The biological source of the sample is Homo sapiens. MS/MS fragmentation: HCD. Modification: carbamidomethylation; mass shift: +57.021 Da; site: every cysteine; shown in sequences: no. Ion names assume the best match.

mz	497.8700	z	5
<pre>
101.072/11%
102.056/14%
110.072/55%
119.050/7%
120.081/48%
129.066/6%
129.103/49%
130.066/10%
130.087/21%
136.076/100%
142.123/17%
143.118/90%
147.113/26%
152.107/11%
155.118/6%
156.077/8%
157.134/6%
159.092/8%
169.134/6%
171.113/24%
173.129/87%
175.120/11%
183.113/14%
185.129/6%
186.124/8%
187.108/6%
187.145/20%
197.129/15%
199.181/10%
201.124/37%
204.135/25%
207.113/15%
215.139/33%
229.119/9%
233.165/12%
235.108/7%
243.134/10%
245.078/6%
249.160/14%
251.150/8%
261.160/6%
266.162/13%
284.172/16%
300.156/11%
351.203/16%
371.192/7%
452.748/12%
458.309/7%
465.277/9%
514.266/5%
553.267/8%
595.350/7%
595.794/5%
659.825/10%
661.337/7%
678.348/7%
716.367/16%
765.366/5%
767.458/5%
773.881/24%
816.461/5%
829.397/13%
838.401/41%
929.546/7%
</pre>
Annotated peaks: y_1 147.113, y_2 204.135, y_3 351.203, y_4 514.266, y_5 661.337, y_10(2+) 659.825, y_11(2+) 716.367, y_12(2+) 773.881, y_13(2+) 838.401, b_4(2+) 249.160, y_1-H2O 129.103, y_1-NH3 130.087, y_2-H2O 186.124, y_2-NH3 187.108, y_12-NH3(2+) 765.366, y_13-H2O(2+) 829.397, a_1 129.066, E immonium 102.056, F immonium 120.081, Y immonium 136.076
Best hit: [Acetyl]-NVLKLTVEDLEKERDFYFGK
Assignment confidence: 90%
Modified residues: acetylation on the N-terminus | Theoretical neutral mass: 2484.2900 Da | Precursor mass error: +9.5 ppm | Matched intensity: 40% | Bonds covered: 10 of 19 | Protein: Microtubule-associated protein RP/EB family member 1 (MAPRE1, Q15691) | Protein positions: 201-220 | Organism: Homo sapiens